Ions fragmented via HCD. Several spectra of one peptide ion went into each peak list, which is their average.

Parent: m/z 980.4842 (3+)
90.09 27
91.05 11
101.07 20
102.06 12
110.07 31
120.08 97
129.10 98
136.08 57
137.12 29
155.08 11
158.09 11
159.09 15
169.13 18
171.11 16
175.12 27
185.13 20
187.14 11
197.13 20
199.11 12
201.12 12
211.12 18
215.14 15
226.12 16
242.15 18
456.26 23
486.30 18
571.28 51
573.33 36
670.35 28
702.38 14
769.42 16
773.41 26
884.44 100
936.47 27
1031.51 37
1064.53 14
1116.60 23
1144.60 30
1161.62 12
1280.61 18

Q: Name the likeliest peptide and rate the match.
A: ARIDDVVDFLKNASDSEQYAESPTIR (confident)

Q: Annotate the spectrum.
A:
  175.12 y1
  486.30 y4
  573.33 y5
  702.38 y6
  773.41 y7
  936.47 y8
  1064.53 y9
  1280.61 y11
  456.26 b4
  571.28 b5
  670.35 b6
  769.42 b7
  884.44 b8
  1031.51 b9
  1144.60 b10
  158.09 y1-NH3
  211.12 b2-NH3
  1116.60 a10
  171.11 int PT-CO
  187.14 int TI-CO
  197.13 int TI-H2O
  199.11 int PT
  215.14 int TI
  101.07 imm Q
  102.06 imm E
  120.08 imm F
  136.08 imm Y

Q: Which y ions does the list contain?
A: y1, y4, y5, y6, y7, y8, y9 and y11.